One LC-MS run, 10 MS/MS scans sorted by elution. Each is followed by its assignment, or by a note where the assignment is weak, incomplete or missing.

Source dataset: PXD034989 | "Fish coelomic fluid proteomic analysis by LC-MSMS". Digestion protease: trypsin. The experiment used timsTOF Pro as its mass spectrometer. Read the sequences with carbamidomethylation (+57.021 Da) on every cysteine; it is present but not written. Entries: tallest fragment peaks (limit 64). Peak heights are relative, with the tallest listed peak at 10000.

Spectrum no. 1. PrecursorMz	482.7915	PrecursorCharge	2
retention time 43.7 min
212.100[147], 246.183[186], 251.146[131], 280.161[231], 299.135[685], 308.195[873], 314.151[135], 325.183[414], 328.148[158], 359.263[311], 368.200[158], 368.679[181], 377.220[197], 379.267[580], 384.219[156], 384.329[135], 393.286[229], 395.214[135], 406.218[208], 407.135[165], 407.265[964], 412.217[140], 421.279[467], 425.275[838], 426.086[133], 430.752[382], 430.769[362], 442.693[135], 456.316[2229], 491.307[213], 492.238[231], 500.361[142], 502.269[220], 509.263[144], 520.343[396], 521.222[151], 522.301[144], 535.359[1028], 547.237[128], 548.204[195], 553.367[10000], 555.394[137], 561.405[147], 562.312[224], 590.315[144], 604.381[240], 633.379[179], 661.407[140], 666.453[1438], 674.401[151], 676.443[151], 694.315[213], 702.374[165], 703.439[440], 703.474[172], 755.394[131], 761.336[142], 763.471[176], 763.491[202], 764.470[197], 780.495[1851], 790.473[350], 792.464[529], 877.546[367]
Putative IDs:
1) SPNLPPLVK: 99%
Elemental formula: C45H77N11O12 | Precursor error: -7.1 ppm | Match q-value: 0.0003
Explained peaks:
mz,ion
553.367,y(5)
456.316,y(4)
780.495,y(7)
666.453,y(6)
407.265,int(PPLV)
308.195,int(LPP)
299.135,b(3)
421.279,int(LPPL)
877.546,y(8)
430.769,y(8)-17^2
359.263,y(3)
492.238,b(5)-17
246.183,y(2)
763.471,y(7)-17
702.374,b(7)-17
509.263,b(5)
412.217,b(4)

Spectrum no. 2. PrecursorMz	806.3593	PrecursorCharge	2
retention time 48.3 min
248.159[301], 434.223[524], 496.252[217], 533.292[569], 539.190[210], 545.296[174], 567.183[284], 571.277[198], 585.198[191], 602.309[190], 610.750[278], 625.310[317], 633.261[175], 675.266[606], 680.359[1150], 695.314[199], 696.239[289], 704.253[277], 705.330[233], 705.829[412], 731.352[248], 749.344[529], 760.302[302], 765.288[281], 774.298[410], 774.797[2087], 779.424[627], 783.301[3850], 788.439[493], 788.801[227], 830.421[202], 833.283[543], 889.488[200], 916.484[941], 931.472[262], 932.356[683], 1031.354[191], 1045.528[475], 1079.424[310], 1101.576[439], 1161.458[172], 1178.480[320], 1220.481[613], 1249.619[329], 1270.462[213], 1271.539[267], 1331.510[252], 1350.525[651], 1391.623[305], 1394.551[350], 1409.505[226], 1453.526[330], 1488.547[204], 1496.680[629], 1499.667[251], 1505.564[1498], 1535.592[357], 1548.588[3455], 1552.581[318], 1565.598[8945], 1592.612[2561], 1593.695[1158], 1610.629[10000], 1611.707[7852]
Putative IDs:
1) DSCGFEHVFVGETK: 90%
Elemental formula: C70H102N18O24S | Precursor error: +0.3 ppm | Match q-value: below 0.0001
Explained peaks:
mz,ion
1611.707,parent
680.359,y(6)
916.484,y(8)
932.356,b(8)
1496.680,y(13)
779.424,y(7)
533.292,y(5)
833.283,b(7)
434.223,y(4)
1045.528,y(9)
1249.619,y(11)
1178.480,b(10)
625.310,y(11)^2
1079.424,b(9)
1391.623,y(12)-18
248.159,y(2)
696.239,b(6)
567.183,b(5)
705.330,y(12)^2
539.190,a(5)

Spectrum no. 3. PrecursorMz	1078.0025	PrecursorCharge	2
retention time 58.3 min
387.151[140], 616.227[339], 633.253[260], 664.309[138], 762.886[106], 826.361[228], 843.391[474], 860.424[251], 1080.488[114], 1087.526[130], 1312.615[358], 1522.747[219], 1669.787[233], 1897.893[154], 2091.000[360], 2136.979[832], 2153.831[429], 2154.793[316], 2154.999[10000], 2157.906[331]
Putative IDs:
1) QEEVM[+15.9949]PLPEPEPVTECVR: 90%
Elemental formula: C91H147N23O33S2 | Precursor error: -3.2 ppm | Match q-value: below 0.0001
Explained peaks:
mz,ion
2154.999,parent
843.391,b(7)
1312.615,y(11)
616.227,b(5)-17
633.253,b(5)
860.424,y(7)
1669.787,y(14)
826.361,b(7)-17
1522.747,y(13)
1897.893,y(16)
387.151,b(3)
664.309,y(5)

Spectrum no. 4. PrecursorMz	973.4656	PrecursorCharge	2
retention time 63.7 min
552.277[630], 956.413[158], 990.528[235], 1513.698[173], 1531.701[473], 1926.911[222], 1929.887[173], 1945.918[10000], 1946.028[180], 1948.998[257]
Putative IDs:
1) IDSVHPDLIYSACWNR: 60%
Explained peaks:
mz,ion
1945.918,parent
552.277,b(5)
1531.701,y(12)
990.528,b(9)
1513.698,y(12)-18
956.413,y(7)

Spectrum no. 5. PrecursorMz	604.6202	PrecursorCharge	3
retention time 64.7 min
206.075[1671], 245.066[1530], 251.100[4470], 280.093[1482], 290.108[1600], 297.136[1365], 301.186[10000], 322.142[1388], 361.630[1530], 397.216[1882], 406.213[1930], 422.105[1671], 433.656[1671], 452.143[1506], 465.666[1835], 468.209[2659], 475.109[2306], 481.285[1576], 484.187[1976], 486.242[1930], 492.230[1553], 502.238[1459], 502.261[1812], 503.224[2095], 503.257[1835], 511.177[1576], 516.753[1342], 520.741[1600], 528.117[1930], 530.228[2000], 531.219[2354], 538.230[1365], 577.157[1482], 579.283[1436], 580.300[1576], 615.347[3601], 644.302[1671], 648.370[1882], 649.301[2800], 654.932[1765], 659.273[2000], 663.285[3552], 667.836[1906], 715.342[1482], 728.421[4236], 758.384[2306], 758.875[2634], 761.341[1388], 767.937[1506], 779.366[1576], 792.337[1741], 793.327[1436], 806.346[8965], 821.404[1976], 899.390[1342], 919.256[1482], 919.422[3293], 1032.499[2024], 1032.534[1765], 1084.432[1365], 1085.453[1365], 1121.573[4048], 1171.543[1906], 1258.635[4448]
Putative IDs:
1) DYFGAHTYELLSNPGK: 90%
Elemental formula: C83H118N20O26 | Precursor error: -7.6 ppm | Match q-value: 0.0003
Explained peaks:
mz,ion
301.186,y(3)
251.100,a(2)
1258.635,y(11)
728.421,y(7)
1121.573,y(10)
615.347,y(6)
758.875,y(14)-17^2
531.219,int(HTYE)
758.384,y(14)-18^2
397.216,y(4)-18
502.261,y(5)
792.337,b(7)
1084.432,b(9)

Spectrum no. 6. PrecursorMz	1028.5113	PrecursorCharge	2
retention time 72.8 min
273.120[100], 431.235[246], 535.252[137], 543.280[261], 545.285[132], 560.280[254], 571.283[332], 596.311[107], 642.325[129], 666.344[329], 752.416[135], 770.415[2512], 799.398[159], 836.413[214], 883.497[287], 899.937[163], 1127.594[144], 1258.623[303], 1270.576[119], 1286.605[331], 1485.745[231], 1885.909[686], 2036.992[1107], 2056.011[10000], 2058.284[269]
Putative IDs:
1) GLSQGGALDMENIPLEFHK: 90%
Elemental formula: C90H142N24O29S | Precursor error: -0.7 ppm | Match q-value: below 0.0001
Explained peaks:
mz,ion
2056.011,parent
770.415,y(6)
1885.909,y(17)
571.283,b(7)
1286.605,b(13)
883.497,y(7)
560.280,y(4)
431.235,y(3)
1485.745,y(12)
899.937,y(16)^2
799.398,b(9)
752.416,y(6)-18
273.120,int(SQG)

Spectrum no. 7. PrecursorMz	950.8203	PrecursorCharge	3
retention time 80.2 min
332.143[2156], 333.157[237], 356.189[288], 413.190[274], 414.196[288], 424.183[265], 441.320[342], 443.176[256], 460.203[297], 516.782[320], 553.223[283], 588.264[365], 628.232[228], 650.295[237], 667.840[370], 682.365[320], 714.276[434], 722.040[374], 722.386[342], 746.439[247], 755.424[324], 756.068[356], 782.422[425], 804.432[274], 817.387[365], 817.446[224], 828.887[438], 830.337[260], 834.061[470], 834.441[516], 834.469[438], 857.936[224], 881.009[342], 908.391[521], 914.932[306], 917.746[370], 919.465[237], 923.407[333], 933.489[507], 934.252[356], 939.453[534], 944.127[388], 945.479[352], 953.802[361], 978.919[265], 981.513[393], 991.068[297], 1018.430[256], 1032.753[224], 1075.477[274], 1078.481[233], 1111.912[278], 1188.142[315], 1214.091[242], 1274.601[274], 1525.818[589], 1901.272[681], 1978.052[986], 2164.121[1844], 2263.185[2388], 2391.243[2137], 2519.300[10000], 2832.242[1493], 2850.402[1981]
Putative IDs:
1) KLNIQCPIECLRPELLADVQQPSE: 90%
Elemental formula: C122H204N34O40S2 | Precursor error: -0.9 ppm | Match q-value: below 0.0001
Explained peaks:
mz,ion
2519.300,b(21)
2263.185,b(19)
332.143,y(3)
2391.243,b(20)
2164.121,b(18)
1978.052,b(16)
588.264,y(5)
460.203,y(4)
356.189,int(NIQ)
414.196,int(ADVQ)
443.176,y(4)-17

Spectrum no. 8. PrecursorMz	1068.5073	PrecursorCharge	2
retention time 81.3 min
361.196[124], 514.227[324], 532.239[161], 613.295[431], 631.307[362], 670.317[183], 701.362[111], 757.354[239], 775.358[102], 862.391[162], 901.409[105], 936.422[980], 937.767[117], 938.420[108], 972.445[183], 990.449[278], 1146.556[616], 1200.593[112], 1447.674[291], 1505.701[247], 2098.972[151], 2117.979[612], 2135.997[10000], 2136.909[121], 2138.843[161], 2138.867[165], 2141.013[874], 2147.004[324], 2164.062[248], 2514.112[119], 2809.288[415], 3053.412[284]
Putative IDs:
1) EPSAFVGSSGAPIPDTFDWR: 90%
Elemental formula: C97H138N24O31 | Precursor error: +1.9 ppm | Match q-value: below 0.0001
Explained peaks:
mz,ion
2135.997,parent
936.422,y(7)
1146.556,y(9)
613.295,b(6)-18
631.307,b(6)
514.227,b(5)-18
990.449,b(11)
1505.701,y(14)
757.354,b(8)-18
670.317,b(7)-18
972.445,b(11)-18
862.391,b(9)
532.239,b(5)
361.196,y(2)
1200.593,b(13)
901.409,b(10)-18
775.358,b(8)

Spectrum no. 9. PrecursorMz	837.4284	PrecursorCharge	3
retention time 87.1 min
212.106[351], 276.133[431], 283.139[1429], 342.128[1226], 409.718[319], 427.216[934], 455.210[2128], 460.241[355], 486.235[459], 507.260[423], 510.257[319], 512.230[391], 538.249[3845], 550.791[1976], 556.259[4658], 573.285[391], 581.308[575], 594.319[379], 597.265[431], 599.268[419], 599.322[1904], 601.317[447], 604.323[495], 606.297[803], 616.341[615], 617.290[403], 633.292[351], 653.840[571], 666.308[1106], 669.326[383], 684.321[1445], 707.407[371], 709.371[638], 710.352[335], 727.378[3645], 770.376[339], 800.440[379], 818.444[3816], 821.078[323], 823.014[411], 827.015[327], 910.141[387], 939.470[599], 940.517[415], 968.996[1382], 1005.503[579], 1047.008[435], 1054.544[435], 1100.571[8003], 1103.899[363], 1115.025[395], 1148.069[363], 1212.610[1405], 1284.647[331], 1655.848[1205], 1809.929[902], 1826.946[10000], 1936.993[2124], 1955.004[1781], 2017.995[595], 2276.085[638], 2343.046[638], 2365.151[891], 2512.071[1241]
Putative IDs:
1) [-17.0265]-QTELTQPGSMILQPGQPLTLSCK: 90%
Elemental formula: C108H180N28O36S2 | Precursor error: +3.1 ppm | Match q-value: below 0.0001
Explained peaks:
mz,ion
1826.946,y(17)
1100.571,y(10)
556.259,b(5)
538.249,b(5)-18
818.444,y(7)
455.210,b(4)
1936.993,y(18)-18
550.791,y(10)^2
599.322,int(PGSMIL)
1955.004,y(18)
684.321,b(6)
283.139,int(QPG)
968.996,y(18)-18^2
342.128,b(3)
1655.848,y(15)-17
666.308,b(6)-18
427.216,a(4)
1809.929,y(17)-17
606.297,y(11)-17^2
486.235,int(PGSMI)
507.260,y(4)
594.319,int(PGQPLT)
800.440,y(7)-18
409.718,y(7)^2

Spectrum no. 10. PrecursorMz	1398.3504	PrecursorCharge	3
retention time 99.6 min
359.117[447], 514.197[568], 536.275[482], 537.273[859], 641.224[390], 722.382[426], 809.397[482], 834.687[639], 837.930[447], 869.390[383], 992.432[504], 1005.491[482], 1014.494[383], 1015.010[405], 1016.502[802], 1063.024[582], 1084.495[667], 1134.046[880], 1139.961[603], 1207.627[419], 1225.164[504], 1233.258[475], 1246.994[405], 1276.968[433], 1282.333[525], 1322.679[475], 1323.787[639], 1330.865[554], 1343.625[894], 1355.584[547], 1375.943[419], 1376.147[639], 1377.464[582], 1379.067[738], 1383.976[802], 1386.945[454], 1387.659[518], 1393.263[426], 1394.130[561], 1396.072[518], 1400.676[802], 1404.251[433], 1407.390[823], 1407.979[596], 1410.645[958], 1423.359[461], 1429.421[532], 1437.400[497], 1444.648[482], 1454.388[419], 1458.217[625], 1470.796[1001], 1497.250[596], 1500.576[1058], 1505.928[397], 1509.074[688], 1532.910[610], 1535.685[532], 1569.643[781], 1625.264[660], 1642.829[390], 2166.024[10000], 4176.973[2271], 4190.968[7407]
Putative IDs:
1) DLQESVNTFGANNPLTNLVPNLNEVDLDEAFSSVPYEK: 60%
Explained peaks:
mz,ion
2166.024,y(19)
536.275,y(4)
809.397,y(7)
722.382,y(6)
869.390,b(8)-18